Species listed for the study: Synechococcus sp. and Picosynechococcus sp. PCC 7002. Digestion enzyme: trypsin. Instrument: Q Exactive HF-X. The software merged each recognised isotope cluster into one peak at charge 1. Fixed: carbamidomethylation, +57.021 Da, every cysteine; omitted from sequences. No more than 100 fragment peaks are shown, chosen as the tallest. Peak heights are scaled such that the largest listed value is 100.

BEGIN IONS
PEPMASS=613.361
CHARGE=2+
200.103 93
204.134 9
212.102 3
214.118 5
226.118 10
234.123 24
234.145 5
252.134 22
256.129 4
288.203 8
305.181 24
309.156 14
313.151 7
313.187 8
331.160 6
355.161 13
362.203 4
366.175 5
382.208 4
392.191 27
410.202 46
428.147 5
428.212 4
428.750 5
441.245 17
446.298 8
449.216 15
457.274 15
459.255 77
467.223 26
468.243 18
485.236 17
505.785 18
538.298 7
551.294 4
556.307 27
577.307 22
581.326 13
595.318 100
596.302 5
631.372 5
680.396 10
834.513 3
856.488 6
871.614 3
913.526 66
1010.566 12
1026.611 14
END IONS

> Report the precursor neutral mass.
Result 1224.707 Da; calc: (m/z − 1.00728) × 2.

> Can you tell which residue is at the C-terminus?
Lysine [K].

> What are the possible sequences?
AQLPQEIIVSK
Confidence in the match: 0.99

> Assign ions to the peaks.
y2 +SK = 234.145, y4 +IV = 446.298, y8 = 913.526, y8²⁺ = 457.274, y9 +L = 1026.611, b2 +AQ = 200.103, b3 +L = 313.187, b5 +PQ = 538.298, internal PQE = 355.161, internal LPQE = 468.243, internal PQEII = 581.326, internal PQEIIV = 680.396